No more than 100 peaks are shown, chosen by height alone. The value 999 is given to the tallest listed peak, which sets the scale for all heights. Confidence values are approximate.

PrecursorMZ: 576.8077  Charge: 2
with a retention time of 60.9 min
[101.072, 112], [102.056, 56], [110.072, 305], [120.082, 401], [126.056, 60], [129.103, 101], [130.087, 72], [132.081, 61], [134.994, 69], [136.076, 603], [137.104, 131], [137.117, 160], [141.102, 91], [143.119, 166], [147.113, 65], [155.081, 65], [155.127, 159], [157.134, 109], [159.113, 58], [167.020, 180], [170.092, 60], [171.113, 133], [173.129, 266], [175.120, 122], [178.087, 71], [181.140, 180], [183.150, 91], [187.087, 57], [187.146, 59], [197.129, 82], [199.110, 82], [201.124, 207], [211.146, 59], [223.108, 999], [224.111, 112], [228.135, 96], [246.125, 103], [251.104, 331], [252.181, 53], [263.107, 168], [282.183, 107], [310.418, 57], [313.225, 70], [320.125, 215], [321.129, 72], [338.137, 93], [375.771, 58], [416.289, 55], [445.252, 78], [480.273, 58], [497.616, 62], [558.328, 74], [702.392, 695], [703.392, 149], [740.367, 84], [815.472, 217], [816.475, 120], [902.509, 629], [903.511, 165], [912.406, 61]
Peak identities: 181.14 -> y1 +R(+6), 282.18 -> y2 +T, 445.25 -> y3 +Y, 558.33 -> y4 +I, 702.39 -> y6 +GS, 815.47 -> y7 +L, 902.51 -> y8 +S, 251.10 -> b2 +SY, 338.14 -> b3 +S, 320.13 -> b3-H2O, 223.11 -> a2, 143.12 -> internal LG-CO, 171.11 -> internal LG, 173.13 -> internal SL-CO, 201.12 -> internal SL, 136.08 -> imm. Y, 224.11 -> a2 isotope, 321.13 -> b3-H2O isotope, 703.39 -> y6 isotope, 816.48 -> y7 isotope, 903.51 -> y8 isotope
Leading candidate: SYSLGSIYTR(+6) [0.99]
Calculated monoisotopic mass: 1151.5918 Da
Precursor error: +7.8 ppm
Intensity explained: 59%
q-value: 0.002
Protein: Three-prime repair exonuclease 1 (TREX1, Q9NSU2)
Location: 176-185
Neutral mass: 1151.601 Da
Residues the ladder does not order: S1-Y2, G5-S6

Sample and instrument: Sample species: Homo sapiens. Sample details: strain: SNU-16; material: cells; health: stomach cancer; fraction: fraction 6. Protease used: trypsin. Run on Q Exactive, fragmented with HCD.